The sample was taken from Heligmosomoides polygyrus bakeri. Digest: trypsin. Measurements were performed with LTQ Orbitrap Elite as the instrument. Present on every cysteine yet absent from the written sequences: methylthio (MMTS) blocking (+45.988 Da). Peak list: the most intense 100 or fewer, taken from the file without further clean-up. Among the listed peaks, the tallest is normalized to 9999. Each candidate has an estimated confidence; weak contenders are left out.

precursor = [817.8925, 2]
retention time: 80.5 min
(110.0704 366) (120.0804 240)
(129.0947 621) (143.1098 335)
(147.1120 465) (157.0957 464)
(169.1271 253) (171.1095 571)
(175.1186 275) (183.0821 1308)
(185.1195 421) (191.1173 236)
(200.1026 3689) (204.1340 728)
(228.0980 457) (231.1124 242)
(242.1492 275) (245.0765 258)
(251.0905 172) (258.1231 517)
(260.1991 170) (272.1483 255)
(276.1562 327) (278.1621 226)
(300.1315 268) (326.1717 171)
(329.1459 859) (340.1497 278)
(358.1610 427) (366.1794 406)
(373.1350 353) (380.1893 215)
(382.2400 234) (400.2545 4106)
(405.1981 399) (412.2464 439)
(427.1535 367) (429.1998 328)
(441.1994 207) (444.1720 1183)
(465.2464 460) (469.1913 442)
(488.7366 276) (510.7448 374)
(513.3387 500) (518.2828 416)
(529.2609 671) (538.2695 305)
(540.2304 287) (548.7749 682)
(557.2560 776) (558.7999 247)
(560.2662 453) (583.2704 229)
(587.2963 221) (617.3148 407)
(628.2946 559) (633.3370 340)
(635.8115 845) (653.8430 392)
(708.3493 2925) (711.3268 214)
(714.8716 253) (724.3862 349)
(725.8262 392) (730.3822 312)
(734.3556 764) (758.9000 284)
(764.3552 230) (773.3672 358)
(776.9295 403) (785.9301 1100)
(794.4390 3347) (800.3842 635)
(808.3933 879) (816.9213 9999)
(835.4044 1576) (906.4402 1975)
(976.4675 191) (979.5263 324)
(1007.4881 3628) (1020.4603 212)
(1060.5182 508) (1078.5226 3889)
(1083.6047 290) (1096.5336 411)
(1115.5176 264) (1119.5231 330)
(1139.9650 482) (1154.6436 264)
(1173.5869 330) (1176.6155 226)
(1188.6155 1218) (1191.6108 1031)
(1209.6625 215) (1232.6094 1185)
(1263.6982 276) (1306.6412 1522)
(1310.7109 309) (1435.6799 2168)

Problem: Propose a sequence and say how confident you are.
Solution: AQEDLATATSQ(deam)LEEK (confidence 98%)

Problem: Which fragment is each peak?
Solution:
- y1, 147.1120
- b2, 200.1026
- int ED, 245.0765
- y2, 276.1562
- b3, 329.1459
- int EDL-H2O, 340.1497
- int EDL, 358.1610
- int QED, 373.1350
- y3, 405.1981
- int EDLA, 429.1998
- b4, 444.1720
- y4, 518.2828
- a5, 529.2609
- b5-NH3, 540.2304
- b5, 557.2560
- b6, 628.2946
- b7-H2O, 711.3268
- y6, 734.3556
- y14-H2O^2, 773.3672
- b8, 800.3842
- y7, 835.4044
- y8, 906.4402
- y9, 1007.4881
- y10-H2O, 1060.5182
- y10, 1078.5226
- y11, 1191.6108
- y12, 1306.6412
- y13, 1435.6799

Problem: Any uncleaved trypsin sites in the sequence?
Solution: No missed cleavages.

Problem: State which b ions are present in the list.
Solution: b2, b3, b4, b5, b6 and b8.

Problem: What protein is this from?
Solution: Tropomyosin (A8D2L1), residues 60 to 74.

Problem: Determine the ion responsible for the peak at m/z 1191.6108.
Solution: m/z 1191.6108 = y11; the last 11 residues (LATATSQLEEK), charge 1+.